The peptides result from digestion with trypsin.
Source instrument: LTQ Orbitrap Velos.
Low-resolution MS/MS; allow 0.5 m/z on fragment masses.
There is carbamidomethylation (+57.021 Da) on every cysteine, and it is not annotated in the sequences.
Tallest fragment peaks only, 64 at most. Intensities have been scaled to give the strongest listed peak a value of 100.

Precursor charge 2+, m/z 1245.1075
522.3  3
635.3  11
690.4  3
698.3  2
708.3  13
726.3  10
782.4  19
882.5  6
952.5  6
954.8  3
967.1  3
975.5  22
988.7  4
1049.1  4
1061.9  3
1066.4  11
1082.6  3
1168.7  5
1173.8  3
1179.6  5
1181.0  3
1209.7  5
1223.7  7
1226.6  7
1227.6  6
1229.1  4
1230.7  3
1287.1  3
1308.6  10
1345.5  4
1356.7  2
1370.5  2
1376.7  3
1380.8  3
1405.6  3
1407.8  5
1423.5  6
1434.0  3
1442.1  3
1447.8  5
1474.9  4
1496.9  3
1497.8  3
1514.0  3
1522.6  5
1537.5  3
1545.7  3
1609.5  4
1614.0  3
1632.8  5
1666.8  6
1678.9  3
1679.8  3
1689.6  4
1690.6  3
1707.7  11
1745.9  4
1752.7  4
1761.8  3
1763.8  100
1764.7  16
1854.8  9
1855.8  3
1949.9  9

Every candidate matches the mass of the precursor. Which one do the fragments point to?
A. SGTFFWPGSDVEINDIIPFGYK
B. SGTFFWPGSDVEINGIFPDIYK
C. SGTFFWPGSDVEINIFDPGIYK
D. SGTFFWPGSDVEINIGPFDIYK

Answer: B
Count of matched b and y ions: 18 for A, 22 for B, 18 for C and 20 for D.

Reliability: high, 99%
Annotated peaks:
635.3  y5
782.4  y6
952.5  y8
1066.4  y9
1179.6  y10
1308.6  y11
1407.8  y12
1522.6  y13
1666.8  y15
1763.8  y16
882.5  y16(2+)
1949.9  y17
975.5  y17(2+)
1049.1  y18(2+)
726.3  b6
1082.6  b10
1423.5  b13
1537.5  b14
1707.7  b16
1854.8  b17
1745.9  y16-H2O
522.3  b5-H2O
708.3  b6-H2O
1405.6  b13-H2O
1689.6  b16-H2O
698.3  a6
1764.7  y16 13C
1855.8  b17 13C